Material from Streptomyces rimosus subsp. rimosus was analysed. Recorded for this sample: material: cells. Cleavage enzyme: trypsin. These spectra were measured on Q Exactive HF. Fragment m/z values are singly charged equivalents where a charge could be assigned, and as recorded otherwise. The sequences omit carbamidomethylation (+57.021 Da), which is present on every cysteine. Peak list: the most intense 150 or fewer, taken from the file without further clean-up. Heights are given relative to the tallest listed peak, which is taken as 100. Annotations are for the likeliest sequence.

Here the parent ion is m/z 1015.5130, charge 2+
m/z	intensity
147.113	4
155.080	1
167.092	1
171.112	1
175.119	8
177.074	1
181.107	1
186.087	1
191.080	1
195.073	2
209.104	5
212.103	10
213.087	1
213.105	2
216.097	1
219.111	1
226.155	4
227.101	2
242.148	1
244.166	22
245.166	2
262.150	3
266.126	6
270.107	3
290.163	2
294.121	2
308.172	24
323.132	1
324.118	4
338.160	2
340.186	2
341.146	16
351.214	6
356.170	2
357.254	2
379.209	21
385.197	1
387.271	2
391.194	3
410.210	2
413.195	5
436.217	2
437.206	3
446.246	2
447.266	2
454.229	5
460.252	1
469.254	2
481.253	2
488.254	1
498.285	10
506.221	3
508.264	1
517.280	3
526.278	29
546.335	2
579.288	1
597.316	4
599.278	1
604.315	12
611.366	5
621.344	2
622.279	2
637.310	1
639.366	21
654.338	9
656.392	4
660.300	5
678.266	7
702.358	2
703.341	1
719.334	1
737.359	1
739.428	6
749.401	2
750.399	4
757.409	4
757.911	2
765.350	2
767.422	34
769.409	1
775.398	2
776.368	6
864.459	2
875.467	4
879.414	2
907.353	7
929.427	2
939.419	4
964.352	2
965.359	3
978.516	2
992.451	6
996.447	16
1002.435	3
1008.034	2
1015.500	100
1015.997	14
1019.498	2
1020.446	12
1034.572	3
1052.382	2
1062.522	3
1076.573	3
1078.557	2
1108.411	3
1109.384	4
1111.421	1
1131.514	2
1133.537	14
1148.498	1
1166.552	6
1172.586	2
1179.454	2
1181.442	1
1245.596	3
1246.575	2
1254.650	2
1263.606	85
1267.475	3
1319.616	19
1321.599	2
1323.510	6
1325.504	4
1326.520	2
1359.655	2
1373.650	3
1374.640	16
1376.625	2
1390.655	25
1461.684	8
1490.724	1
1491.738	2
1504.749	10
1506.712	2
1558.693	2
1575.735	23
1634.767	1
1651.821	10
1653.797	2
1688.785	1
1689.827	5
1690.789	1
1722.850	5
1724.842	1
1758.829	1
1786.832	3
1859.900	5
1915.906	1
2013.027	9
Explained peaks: 147.113 (y(1)); 155.080 (int. PG); 171.112 (b(2)); 181.107 (int. HA-CO); 209.104 (int. HA); 219.111 (int. AF); 226.155 (y(2)-H2O); 242.148 (int. LQ); 244.166 (y(2)); 266.126 (int. GHA); 290.163 (b(3)-H2O); 308.172 (b(3)); 351.214 (a(4)); 356.170 (int. HAF); 357.254 (y(3)); 379.209 (b(4)); 413.195 (int. GHAF); 469.254 (int. HAFL); 488.254 (int. PGLGY); 498.285 (a(5)); 508.264 (b(5)-H2O); 517.280 (y(4)); 526.278 (b(5)); 604.315 (y(5)); 611.366 (a(6)); 621.344 (b(6)-H2O); 639.366 (b(6)); 719.334 (y(6)); 739.428 (a(7)); 749.401 (b(7)-H2O); 750.399 (b(7)-NH3); 767.422 (b(7)); 776.368 (y(7)); 939.419 (y(8)); 996.447 (y(9)); 1034.572 (b(10)); 1166.552 (y(11)); 1245.596 (y(12)-H2O); 1246.575 (y(12)-NH3); 1254.650 (b(12)); 1263.606 (y(12)); 1373.650 (y(13)-H2O); 1374.640 (y(13)-NH3); 1504.749 (y(14)); 1651.821 (y(15)); 1722.850 (y(16)); 1859.900 (y(17))
Suggested sequence: IGHAFLQPGLGYGDSCLPK (confidence 99%)
Molecular formula: C92H140N24O26S | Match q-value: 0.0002 | Taxon: Streptomyces rimosus | Precursor neutral mass: 2029.011 Da | Order not fixed by the main ion series: I1-G2, G9-L10